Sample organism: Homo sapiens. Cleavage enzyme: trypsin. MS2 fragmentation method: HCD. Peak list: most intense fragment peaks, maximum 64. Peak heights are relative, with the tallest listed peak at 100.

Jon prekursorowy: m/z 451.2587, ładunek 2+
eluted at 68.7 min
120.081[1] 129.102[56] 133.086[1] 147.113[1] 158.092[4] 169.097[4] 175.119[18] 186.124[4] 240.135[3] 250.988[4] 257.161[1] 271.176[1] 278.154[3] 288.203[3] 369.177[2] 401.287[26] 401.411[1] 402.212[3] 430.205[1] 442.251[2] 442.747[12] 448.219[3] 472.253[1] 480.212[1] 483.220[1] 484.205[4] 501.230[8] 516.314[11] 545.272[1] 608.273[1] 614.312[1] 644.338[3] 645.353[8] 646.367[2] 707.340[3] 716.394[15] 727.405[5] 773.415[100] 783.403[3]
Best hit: KGAEDLLR
ID confidence: high
Formula: C38H68N12O13; Calculated monoisotopic mass: 900.5029 Da; Precursor mass error: -0.0 ppm; Backbone bonds with an ion: 7 of 7; Source protein: Sorting nexin-15 (SNX15, Q9NRS6); Position in protein: 98-105; Protein's organism: Homo sapiens; Order not shown by the fragments: none
Labelled peaks:
120.081[1](n/a) 129.102[56](n/a) 133.086[1](n/a) 147.113[1](n/a) 158.092[4](y1-NH3) 169.097[4](b2-NH3) 175.119[18](y1) 186.124[4](b2) 240.135[3](b3-NH3) 250.988[4](n/a) 257.161[1](b3) 271.176[1](y2-NH3) 278.154[3](n/a) 288.203[3](y2) 369.177[2](b4-NH3) 401.287[26](y3) 401.411[1](n/a) 402.212[3](n/a) 430.205[1](n/a) 442.251[2](prec-H2O²⁺) 442.747[12](prec-NH3²⁺) 448.219[3](n/a) 472.253[1](n/a) 480.212[1](n/a) 483.220[1](b5-H2O) 484.205[4](b5-NH3) 501.230[8](b5) 516.314[11](y4) 545.272[1](n/a) 608.273[1](n/a) 614.312[1](b6) 644.338[3](n/a) 645.353[8](y5) 646.367[2](n/a) 707.340[3](n/a) 716.394[15](y6) 727.405[5](b7) 773.415[100](y7) 783.403[3](n/a)